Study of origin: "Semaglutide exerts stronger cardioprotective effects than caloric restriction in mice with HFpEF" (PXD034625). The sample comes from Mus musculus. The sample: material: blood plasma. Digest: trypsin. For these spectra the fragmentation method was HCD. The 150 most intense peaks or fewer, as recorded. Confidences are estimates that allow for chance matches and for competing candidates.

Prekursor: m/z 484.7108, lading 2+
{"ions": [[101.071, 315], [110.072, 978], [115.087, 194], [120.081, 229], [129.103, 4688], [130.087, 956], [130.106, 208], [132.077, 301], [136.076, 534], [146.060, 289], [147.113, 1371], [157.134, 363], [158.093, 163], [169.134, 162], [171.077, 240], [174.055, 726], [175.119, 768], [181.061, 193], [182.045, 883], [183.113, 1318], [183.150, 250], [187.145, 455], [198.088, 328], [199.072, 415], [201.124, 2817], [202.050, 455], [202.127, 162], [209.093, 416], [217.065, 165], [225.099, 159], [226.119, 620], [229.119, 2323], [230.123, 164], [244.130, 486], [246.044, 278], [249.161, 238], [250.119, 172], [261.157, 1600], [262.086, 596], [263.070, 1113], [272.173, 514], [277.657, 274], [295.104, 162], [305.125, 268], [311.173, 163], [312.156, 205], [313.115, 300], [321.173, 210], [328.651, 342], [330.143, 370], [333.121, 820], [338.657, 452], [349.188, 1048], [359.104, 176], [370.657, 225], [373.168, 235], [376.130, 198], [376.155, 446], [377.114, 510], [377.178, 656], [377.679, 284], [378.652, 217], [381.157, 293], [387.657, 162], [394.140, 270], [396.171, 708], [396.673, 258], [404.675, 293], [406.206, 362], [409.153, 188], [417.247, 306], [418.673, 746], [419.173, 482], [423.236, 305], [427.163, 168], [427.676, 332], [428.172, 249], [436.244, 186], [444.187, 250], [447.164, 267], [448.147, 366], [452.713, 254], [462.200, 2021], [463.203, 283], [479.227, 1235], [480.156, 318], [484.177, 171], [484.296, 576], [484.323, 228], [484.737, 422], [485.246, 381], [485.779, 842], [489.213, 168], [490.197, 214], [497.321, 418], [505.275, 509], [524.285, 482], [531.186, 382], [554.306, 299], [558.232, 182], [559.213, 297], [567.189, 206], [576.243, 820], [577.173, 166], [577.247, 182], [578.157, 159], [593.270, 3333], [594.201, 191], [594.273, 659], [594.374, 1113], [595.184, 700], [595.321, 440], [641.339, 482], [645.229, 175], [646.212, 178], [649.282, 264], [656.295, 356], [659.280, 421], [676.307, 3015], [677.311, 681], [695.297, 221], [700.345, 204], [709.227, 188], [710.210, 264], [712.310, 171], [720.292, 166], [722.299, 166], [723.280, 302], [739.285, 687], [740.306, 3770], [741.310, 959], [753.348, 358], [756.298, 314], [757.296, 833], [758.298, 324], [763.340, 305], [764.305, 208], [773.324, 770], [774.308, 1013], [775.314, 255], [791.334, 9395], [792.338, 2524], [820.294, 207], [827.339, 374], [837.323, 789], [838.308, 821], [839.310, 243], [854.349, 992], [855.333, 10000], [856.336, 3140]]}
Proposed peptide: IDM(+15.99)NW(+31.99)NK
Reliability: probable
Mods: oxidation on M3 and dioxidation on W5
Molecular formula: C40H61N11O15S
Theoretical neutral mass: 967.4069 Da
Bond coverage: 6 of 6
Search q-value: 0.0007
From protein: Sucrase-isomaltase, intestinal (Mgam, A0A571BF69)
Residues: 2907-2913
Residues the ladder does not order: none
What each peak is: 147.113 = y1, 261.157 = y2, 479.227 = y3, 593.270 = y4, 740.306 = y5, 370.657 = y5²⁺, 855.333 = y6, 428.172 = y6²⁺, 229.119 = b2, 376.155 = b3, 490.197 = b4, 129.103 = y1-H2O, 130.087 = y1-NH3, 244.130 = y2-NH3, 462.200 = y3-NH3, 576.243 = y4-NH3, 676.307 = y5-CH4SO, 723.280 = y5-NH3, 338.657 = y5-CH4SO²⁺, 791.334 = y6-CH4SO, 837.323 = y6-H2O, 838.308 = y6-NH3, 396.171 = y6-CH4SO²⁺, 312.156 = b3-CH4SO, 201.124 = a2, 452.713 = prec-CH4SO²⁺, 377.114 = int DM(+15.99)N, 447.164 = int NW(+31.99)N, 480.156 = int M(+15.99)NW(+31.99), 594.201 = int M(+15.99)NW(+31.99)N, 595.184 = int DM(+15.99)NW(+31.99), 130.106 = y1-H2O+i, 202.127 = a2+i, 230.123 = b2+i, 396.673 = y6-CH4SO²⁺+i, 463.203 = y3-NH3+i, 577.247 = y4-NH3+i, 594.273 = y4+i, 677.311 = y5-CH4SO+i, 741.310 = y5+i, 792.338 = y6-CH4SO+i, 839.310 = y6-NH3+i, 856.336 = y6+i